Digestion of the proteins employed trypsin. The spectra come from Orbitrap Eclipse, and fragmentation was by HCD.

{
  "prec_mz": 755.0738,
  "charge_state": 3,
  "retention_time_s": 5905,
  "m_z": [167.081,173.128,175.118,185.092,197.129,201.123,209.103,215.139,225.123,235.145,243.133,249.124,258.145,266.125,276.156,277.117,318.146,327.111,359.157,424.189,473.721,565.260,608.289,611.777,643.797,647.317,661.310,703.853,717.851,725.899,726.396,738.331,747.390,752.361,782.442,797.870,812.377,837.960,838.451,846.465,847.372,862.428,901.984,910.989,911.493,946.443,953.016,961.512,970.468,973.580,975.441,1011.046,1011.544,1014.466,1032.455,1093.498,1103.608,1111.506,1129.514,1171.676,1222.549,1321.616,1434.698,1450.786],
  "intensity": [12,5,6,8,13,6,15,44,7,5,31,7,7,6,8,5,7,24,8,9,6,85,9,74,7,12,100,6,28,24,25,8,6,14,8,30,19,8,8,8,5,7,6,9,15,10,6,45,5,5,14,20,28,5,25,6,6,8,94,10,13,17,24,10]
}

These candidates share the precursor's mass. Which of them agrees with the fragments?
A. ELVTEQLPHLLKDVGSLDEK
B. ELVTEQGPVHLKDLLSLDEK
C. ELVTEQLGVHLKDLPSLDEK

A
A count of matched b and y ions gives 12 for A, 7 for B and 9 for C.

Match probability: 99%
Interpreted peaks: y2 +EK = 276.156; y7 = 747.390; y8 +D = 862.428; y10 +LK = 1103.608; y13 +PHL = 1450.786; y13^2 = 725.899; y14^2 +L = 782.442; y15^2 +Q = 846.465; y16^2 +E = 910.989; y17^2 +T = 961.512; y18^2 +V = 1011.046; b2 +EL = 243.133; y2-H2O = 258.145; y15-NH3^2 = 837.960; y16-H2O^2 = 901.984; y17-NH3^2 = 953.016; b2-H2O = 225.123; a2 = 215.139; TEQ internal = 359.157; y13^2 13C = 726.396; y16^2 13C = 911.493; y18^2 13C = 1011.544